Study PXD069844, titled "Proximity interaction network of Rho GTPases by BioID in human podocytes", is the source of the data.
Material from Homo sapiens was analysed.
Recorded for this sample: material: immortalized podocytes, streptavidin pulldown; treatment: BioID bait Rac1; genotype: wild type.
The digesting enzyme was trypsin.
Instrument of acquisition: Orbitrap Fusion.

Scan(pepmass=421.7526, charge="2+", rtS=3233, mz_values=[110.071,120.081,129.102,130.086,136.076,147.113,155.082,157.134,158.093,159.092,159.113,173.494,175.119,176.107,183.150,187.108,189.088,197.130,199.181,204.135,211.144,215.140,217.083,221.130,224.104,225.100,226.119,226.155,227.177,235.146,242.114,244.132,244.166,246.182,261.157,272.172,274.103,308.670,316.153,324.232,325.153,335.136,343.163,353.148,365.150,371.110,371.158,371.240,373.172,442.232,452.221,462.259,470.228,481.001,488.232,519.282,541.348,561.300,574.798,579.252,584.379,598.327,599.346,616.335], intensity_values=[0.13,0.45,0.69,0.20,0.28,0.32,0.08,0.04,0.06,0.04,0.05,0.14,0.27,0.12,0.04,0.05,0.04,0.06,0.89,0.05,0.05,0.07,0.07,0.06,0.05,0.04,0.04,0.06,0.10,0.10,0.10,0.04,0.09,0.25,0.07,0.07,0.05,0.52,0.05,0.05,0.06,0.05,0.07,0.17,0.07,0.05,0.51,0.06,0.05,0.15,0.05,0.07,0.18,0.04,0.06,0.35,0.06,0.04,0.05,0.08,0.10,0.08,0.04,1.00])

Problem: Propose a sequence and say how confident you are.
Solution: IIPGSEVK
Probability: 0.90

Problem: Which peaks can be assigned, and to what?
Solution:
* 147.113 = y(1)
* 246.182 = y(2)
* 462.259 = y(4)
* 519.282 = y(5)
* 616.335 = y(6)
* 308.670 = y(6)^2
* 227.177 = b(2)
* 324.232 = b(3)
* 129.102 = y(1)-H2O
* 130.086 = y(1)-NH3
* 598.327 = y(6)-H2O
* 199.181 = a(2)
* 155.082 = int(PG)
* 183.150 = int(IP-CO)
* 189.088 = int(SE-CO)
* 211.144 = int(IP)
* 217.083 = int(SE)
* 224.104 = int(PGS-H2O)
* 242.114 = int(PGS)
* 274.103 = int(GSE)
* 316.153 = int(SEV)
* 371.158 = int(PGSE)
* 373.172 = int(GSEV)
* 470.228 = int(PGSEV)

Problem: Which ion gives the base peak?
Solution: Peak m/z 616.335 -> y(6): the last 6 residues (PGSEVK), charge 1+.

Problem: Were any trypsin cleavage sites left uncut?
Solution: No site was missed.

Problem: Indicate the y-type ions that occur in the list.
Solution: y1, y2, y4, y5 and y6.

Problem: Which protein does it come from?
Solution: Intersectin-2 (ITSN2, Q9NZM3), residues 953 to 960.